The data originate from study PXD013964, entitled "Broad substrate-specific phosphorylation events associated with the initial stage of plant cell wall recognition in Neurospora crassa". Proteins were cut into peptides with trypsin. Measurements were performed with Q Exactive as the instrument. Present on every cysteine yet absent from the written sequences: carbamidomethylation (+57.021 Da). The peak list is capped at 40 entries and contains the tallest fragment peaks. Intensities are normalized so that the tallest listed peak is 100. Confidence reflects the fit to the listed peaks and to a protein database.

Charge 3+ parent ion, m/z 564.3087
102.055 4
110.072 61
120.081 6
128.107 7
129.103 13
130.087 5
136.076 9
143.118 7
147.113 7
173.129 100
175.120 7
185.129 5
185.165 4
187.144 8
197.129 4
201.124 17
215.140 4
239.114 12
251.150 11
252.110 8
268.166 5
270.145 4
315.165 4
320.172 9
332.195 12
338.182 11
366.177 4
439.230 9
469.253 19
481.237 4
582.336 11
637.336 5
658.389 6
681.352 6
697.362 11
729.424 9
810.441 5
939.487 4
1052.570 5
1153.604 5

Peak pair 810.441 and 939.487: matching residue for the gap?
For a gap of 129.046, the match is glutamate (E), with residue mass 129.043.

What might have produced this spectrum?
SISLHTLEIDIHNAK (confident, 99%)

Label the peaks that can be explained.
{"Imm-E": 102.055, "Imm-H": 110.072, "y1-H2O": 129.103, "y1-NH3": 130.087, "y1": 147.113, "a2": 173.129, "int(TL-CO)": 187.144, "int(TL-H2O)": 197.129, "b2": 201.124, "int(TL)": 215.140, "int(HT)": 239.114, "int(LH)": 251.150, "int(HN)": 252.110, "b3-H2O": 270.145, "y3-NH3": 315.165, "b6^2": 320.172, "y3": 332.195, "int(SLH)": 338.182, "int(DIH)": 366.177, "int(SLHT)": 439.230, "y4": 469.253, "int(HTLE)": 481.237, "y5": 582.336, "y11-NH3^2": 637.336, "y6": 697.362, "y7": 810.441, "y8": 939.487, "y9": 1052.570, "y10": 1153.604}

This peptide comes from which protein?
Aminopeptidase (NCU09228, Q7S394), residues 153 to 167.

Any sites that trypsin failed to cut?
No missed cleavages.

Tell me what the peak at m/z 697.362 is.
The peak at m/z 697.362 is y6: the last 6 residues (DIHNAK), charge 1+.